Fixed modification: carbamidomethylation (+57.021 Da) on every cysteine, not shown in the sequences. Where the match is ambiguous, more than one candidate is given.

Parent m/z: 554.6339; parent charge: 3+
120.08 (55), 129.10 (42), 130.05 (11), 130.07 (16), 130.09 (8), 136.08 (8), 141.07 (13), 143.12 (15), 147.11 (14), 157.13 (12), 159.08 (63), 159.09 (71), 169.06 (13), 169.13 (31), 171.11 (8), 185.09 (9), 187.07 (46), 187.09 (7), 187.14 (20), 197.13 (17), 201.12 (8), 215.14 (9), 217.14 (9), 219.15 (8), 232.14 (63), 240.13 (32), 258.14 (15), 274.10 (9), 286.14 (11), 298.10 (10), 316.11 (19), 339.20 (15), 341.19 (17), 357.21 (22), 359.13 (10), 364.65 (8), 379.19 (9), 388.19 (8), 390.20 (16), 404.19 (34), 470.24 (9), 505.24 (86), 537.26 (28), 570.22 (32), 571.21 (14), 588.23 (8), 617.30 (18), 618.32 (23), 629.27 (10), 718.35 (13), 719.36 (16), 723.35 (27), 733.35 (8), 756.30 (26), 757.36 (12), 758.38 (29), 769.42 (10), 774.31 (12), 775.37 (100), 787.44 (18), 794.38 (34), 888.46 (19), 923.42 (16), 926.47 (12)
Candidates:
* EKVPVSFVGTITGDGR (0.99)
PTMs: none | Theoretical neutral mass: 1660.8784 Da | Explained intensity: 31% | Backbone bonds with an ion: 8 of 15 | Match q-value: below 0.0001 | From protein: Phosphoribosylformylglycinamidine synthase (NEMVEDRAFT_v1g79992, A7RFF5) | Location: 600-615 | Residues whose order the peaks leave open: E1-K2, P4-F7, V8-G9, G13-D14, G15-R16
Peak labels: imm(F) at 120.08, y2+ at 232.14, b2-H2O+ at 240.13, b2+ at 258.14, int. TGD at 274.10, b3-H2O+ at 339.20, b3+ at 357.21, y4+ at 404.19, y5+ at 505.24, y6+ at 618.32, y7+ at 719.36, y8-H2O+ at 758.38, b7-H2O+ at 769.42, b7+ at 787.44

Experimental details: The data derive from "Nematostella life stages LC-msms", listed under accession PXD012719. Sample source (organism): Nematostella vectensis. Peptides were generated by digestion with trypsin. Precursors were fragmented using HCD; instrument: Q Exactive.